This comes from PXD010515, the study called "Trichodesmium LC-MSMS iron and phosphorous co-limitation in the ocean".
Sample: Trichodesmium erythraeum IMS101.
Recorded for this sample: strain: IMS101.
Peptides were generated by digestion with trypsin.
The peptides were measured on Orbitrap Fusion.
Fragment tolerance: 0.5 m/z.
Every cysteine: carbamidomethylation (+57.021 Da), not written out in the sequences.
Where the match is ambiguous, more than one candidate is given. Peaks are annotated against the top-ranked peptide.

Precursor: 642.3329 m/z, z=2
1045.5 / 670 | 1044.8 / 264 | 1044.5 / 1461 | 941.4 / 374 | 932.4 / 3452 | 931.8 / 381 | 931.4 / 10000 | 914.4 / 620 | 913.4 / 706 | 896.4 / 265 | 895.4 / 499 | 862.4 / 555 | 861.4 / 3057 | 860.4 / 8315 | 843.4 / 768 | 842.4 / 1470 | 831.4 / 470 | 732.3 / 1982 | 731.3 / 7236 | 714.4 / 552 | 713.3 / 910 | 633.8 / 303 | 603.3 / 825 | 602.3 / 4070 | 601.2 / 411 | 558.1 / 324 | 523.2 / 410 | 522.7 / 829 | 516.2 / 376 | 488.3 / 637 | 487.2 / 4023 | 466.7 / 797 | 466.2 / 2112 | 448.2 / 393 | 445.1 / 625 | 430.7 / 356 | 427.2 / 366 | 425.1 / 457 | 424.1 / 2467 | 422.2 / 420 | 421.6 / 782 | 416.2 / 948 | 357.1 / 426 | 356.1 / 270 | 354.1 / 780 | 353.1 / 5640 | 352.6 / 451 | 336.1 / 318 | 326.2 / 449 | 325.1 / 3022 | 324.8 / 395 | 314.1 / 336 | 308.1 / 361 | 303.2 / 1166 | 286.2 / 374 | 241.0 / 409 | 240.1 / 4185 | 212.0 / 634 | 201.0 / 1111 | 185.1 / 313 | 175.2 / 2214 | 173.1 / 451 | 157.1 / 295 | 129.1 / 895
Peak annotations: 175.2 -> y1+ +R; 303.2 -> y2+ +K; 416.2 -> y3+ +I; 487.2 -> y4+ +A; 602.3 -> y5+ +D; 731.3 -> y6+ +E; 860.4 -> y7+ +E; 430.7 -> y7++; 931.4 -> y8+ +A; 466.2 -> y8++; 1044.5 -> y9+ +I; 522.7 -> y9++; 240.1 -> b2+ +(pyro)-QQ; 353.1 -> b3+ +I; 424.1 -> b4+ +A; 157.1 -> y1-H2O+; 286.2 -> y2-NH3+; 713.3 -> y6-H2O+; 842.4 -> y7-H2O+; 913.4 -> y8-H2O+; 336.1 -> b3-NH3+; 212.0 -> a2+; 325.1 -> a3+; 354.1 -> b3+ isotope; 425.1 -> b4+ isotope; 488.3 -> y4+ isotope; 603.3 -> y5+ isotope; 732.3 -> y6+ isotope; 861.4 -> y7+ isotope
Best candidate: (pyro)-QQIAEEDAIKR (99%)
Elemental formula: C54H90N16O20; Theoretical neutral mass: 1282.6517 Da; Intensity explained: 78%; Backbone bonds with an ion: 9 of 10; Protein: Uncharacterized protein (Tery_0600, Q118N0); Neutral mass: 1282.651 Da